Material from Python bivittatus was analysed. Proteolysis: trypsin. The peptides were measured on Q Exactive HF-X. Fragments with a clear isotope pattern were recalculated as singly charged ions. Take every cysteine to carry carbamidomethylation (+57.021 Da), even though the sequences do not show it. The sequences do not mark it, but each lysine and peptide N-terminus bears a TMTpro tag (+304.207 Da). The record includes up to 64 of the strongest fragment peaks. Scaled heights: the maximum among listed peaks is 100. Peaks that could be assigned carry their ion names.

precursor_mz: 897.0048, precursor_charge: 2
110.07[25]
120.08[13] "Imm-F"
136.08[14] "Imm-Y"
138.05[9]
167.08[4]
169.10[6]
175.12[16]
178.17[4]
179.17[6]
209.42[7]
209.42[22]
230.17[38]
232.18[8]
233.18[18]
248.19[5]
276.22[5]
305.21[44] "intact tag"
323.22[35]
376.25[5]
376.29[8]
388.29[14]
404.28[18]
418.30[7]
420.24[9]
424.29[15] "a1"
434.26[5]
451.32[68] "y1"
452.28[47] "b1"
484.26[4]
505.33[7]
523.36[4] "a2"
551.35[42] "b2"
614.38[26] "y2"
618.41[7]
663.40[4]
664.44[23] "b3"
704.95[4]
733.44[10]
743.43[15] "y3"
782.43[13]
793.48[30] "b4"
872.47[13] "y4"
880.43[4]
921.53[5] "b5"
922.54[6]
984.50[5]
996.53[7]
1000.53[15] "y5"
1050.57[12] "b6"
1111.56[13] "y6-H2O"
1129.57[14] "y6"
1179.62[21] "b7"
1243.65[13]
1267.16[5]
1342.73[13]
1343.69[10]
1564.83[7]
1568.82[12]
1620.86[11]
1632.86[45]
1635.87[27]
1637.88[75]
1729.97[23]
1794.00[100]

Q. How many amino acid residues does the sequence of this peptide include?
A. Its length is 9 residues.

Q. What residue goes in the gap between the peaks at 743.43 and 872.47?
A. A difference of 129.04 is observed; it matches glutamate (E), residue mass 129.04.

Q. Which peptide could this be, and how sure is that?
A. {"FVLEQEEYK": "99%"}

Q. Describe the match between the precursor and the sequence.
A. The calculated m/z equals 897.0025; accordingly, the error equals +2.6 ppm.

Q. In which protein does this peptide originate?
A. Myosin heavy chain, cardiac muscle isoform isoform X3 (LOC103050634, A0A9F2QWV4), residues 583 to 591; the same sequence is also encoded elsewhere (other genes: 7).

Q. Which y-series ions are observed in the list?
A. y1, y2, y3, y4, y5 and y6.